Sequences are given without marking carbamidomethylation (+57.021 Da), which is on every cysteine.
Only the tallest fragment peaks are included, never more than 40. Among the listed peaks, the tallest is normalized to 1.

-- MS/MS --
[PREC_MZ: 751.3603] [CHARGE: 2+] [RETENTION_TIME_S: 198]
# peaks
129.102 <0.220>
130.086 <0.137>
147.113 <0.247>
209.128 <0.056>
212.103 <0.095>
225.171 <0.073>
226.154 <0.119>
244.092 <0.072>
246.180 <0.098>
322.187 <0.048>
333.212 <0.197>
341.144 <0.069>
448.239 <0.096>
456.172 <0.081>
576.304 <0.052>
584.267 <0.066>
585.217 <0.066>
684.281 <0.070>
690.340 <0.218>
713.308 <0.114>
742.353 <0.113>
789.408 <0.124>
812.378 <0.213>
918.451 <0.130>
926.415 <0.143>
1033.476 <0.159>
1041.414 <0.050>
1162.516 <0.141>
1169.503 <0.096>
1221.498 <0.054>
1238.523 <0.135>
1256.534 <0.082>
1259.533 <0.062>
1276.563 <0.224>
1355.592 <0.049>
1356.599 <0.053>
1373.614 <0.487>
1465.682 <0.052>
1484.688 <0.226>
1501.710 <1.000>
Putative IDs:
  KPNEDEVNQDSVK	99%
PTMs: none
Calculated monoisotopic mass: 1500.7056 Da
Backbone bonds with an ion: 12 of 12
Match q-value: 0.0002
Peaks accounted for: 129.102: y1-18, 130.086: y1-17, 147.113: y1, 209.128: b2-17, 212.103: int. PN, 226.154: b2, 244.092: int. NE, 246.180: y2, 322.187: b3-18, 333.212: y3, 341.144: int. PNE, 448.239: y4, 456.172: int. PNED, 584.267: b5, 585.217: int. PNEDE, 684.281: int. PNEDEV, 690.340: y6, 713.308: b6, 742.353: precursor-18(2+), 789.408: y7, 812.378: b7, 918.451: y8, 926.415: b8, 1033.476: y9, 1162.516: y10, 1169.503: b10, 1238.523: b11-18, 1256.534: b11, 1259.533: y11-17, 1276.563: y11, 1356.599: y12-17, 1373.614: y12, 1501.710: precursor

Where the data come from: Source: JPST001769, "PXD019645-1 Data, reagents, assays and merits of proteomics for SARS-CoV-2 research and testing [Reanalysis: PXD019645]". Digestion was done with trypsin. MS/MS acquired on Orbitrap Fusion Lumos.